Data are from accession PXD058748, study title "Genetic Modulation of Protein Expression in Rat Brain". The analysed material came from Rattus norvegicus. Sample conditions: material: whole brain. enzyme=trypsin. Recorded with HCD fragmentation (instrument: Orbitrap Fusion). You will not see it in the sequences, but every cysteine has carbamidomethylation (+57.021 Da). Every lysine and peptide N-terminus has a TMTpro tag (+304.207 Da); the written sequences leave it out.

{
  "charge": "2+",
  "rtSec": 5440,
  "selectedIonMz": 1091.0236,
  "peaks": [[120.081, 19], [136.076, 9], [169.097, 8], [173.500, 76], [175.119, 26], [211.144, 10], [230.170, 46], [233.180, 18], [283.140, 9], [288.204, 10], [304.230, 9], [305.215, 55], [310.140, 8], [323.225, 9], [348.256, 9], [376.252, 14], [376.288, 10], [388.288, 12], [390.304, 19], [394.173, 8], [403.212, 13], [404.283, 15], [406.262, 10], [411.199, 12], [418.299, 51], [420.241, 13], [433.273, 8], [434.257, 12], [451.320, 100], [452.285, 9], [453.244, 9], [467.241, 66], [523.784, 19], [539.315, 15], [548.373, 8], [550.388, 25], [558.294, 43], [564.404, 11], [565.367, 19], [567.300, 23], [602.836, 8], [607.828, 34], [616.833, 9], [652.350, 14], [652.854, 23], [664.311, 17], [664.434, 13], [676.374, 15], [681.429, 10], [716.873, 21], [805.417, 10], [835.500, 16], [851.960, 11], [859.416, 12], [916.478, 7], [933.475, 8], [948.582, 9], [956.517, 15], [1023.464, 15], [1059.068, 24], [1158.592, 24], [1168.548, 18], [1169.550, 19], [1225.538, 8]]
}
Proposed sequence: EDDMLDMAPLLQENSR
Match probability: 90%
Not ruled out: none in contention
Chemical formula: C84[13C]7H150N22[15N]2O33S2
Calculated mass: 2180.0414 Da
Error: -4.0 ppm
Backbone bonds with an ion: 5 of 15
Organism: Rattus norvegicus
Observed mass: 2180.033 Da
Order not shown by the fragments: M4-D6, M7-A8, P9-S15
Ion assignments:
y1: 175.119
tag ion: 305.215
a1: 406.262
b1: 434.257
b3: 664.311
y8: 956.517
b6: 1023.464
y10: 1158.592
b8: 1225.538